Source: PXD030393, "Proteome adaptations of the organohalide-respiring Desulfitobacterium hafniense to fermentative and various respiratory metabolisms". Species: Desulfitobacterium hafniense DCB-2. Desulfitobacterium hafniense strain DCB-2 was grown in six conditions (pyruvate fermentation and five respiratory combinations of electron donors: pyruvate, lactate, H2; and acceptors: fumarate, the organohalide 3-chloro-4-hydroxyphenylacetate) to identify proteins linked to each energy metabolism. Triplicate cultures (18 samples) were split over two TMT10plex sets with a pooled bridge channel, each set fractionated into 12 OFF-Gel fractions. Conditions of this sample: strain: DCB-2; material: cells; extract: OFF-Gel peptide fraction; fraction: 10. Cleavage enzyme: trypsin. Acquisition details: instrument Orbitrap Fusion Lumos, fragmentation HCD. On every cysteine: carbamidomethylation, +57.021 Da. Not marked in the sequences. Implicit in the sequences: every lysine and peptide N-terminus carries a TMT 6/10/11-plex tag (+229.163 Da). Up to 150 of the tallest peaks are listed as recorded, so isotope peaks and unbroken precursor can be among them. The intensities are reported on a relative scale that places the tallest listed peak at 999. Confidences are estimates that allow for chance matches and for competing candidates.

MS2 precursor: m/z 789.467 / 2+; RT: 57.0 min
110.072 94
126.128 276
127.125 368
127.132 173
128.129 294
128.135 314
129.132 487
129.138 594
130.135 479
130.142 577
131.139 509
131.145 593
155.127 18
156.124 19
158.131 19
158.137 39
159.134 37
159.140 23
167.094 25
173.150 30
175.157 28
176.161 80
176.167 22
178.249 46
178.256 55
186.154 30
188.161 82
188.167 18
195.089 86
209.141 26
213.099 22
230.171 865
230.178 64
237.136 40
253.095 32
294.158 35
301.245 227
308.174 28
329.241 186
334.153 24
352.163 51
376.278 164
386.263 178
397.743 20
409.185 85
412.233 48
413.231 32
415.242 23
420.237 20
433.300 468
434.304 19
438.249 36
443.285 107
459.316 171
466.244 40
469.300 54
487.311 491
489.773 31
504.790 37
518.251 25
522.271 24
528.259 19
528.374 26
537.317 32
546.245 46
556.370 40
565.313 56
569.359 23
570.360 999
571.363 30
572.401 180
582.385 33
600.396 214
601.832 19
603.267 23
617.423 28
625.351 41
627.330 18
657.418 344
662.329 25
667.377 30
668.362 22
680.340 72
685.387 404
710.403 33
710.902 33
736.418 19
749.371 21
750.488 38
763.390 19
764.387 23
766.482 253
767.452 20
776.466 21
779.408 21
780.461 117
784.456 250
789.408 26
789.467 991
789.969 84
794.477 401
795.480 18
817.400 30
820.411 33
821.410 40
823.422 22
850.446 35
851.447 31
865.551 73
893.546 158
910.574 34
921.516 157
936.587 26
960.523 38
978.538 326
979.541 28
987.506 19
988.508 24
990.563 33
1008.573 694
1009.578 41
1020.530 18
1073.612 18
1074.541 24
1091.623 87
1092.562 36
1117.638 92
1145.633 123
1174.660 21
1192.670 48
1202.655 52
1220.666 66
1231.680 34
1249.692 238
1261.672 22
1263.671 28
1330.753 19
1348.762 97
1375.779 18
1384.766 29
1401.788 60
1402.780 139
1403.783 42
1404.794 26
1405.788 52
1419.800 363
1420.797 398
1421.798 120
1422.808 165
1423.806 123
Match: VGTIGHVDHGK - 99%
Molecular formula: C64[13C]8H118N18[15N]2O19
Theoretical neutral mass: 1576.9091 Da
Intensity explained: 80%
Protein match: Elongation factor Tu (tuf, B8G1W4)
Location: 15-25
Taxon: Desulfitobacterium hafniense
Measured neutral mass: 1576.919 Da
Specificity: one end was not made by the enzyme
Stretches of unproven order: none
Assigned peaks: 110.072 [immonium H]; 126.128 [reporter]; 127.125 [reporter]; 127.132 [reporter]; 128.129 [reporter]; 128.135 [reporter]; 129.132 [reporter]; 129.138 [reporter]; 130.135 [reporter]; 130.142 [reporter]; 131.139 [reporter]; 131.145 [reporter]; 167.094 [int(GH-CO)]; 195.089 [int(GH)]; 209.141 [int(HV-CO)]; 230.171 [intact tag]; 237.136 [int(HV)]; 253.095 [int(DH)]; 294.158 [int(GHV)]; 301.245 [a1]; 308.174 [int(IGH)]; 329.241 [b1]; 352.163 [int(HVD)]; 376.278 [y1]; 386.263 [b2]; 397.743 [b6++]; 409.185 [int(GHVD)]; 433.300 [y2]; 434.304 [y2 isotope]; 459.316 [a3]; 469.300 [b3-H2O]; 487.311 [b3]; 489.773 [y7++]; 504.790 [b8++]; 570.360 [y3]; 571.363 [y3 isotope]; 572.401 [a4]; 582.385 [b4-H2O]; 600.396 [b4]; 601.832 [b10++]; 625.351 [y10++]; 657.418 [b5]; 667.377 [y4-H2O]; 668.362 [y4-NH3]; 685.387 [y4]; 766.482 [a6]; 776.466 [b6-H2O]; 780.461 [precursor-H2O++]; 784.456 [y5]; 789.467 [precursor++]; 789.969 [precursor++ isotope]; 794.477 [b6]; 795.480 [b6 isotope]; 865.551 [a7]; 893.546 [b7]; 921.516 [y6]; 960.523 [y7-H2O]; 978.538 [y7]; 979.541 [y7 isotope]; 990.563 [b8-H2O]; 1008.573 [b8]; 1009.578 [b8 isotope]; 1073.612 [y8-H2O]; 1091.623 [y8]; 1117.638 [a9]; 1145.633 [b9]; 1174.660 [y9-H2O]; 1192.670 [y9]; 1202.655 [b10]; 1231.680 [y10-H2O]; 1249.692 [y10]